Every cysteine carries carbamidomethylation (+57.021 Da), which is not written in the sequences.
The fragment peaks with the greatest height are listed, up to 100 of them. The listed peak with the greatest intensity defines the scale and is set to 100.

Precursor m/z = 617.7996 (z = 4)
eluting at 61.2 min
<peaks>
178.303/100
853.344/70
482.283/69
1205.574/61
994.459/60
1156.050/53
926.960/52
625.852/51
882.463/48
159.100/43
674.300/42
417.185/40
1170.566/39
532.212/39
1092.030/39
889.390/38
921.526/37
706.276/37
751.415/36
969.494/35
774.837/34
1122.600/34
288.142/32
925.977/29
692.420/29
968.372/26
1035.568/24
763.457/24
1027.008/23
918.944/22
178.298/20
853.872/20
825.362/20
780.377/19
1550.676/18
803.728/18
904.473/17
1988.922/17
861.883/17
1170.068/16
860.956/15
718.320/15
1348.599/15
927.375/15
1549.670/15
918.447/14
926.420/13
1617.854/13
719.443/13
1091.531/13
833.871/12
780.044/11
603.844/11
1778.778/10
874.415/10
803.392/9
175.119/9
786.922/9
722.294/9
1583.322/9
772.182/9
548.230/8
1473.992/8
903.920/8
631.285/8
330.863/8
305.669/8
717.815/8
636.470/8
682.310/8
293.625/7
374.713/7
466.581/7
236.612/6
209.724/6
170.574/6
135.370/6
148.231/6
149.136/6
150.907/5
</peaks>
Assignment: NRPPLPAGTNSKGPPDFSSDEER
Assignment confidence: 99%
Mods: none
Monoisotopic mass: 2467.1728 Da
Precursor mass error: -1.4 ppm
Intensity explained: 63%
Cleavages seen: 17 of 22
Protein: Lamina-associated polypeptide 2, isoform alpha (TMPO, P42166)
Protein's organism: Homo sapiens
Residues the ladder does not order: R2-P4, L5-P6, G13-P15
Labelled peaks: z1 (159.10), y1 (175.12), z2 (288.14), z3 (417.19), c4 (482.28), z4 (532.21), y4 (548.23), c12++ (625.85), z12++ (674.30), c6 (692.42), z6 (706.28), z13++ (717.82), y6 (722.29), c15++ (751.42), c7 (763.46), z14++ (774.84), z22+++ (780.04), z22+++ 13C (780.38), z15++ (825.36), z7 (853.34), z16++ (853.87), c17++ (882.46), z17++ (889.39), c9 (921.53), c18++ (925.98), z8 (968.37), c19++ (969.49), z19++ (994.46), c20++ (1027.01), c10 (1035.57), c21++ (1091.53), c11 (1122.60), c22++ (1156.05), z12+H (1348.60), z14+H (1549.67), z14+H 13C (1550.68), z17+H (1778.78), z19+H (1988.92)

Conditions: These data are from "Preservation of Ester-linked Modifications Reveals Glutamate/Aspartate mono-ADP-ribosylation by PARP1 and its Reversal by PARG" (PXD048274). Organism: Homo sapiens. Sample conditions: strain: U2OS; material: cells; genotype: HPF1 knockout; treatment: hydrogen peroxide; dose: 2 mM; time: 10 min; extract: nuclear soluble fraction, mono-ADP-ribose peptide enrichment. The digesting enzyme was trypsin. The instrument in this experiment was Orbitrap Fusion Lumos; ions were fragmented by ETD.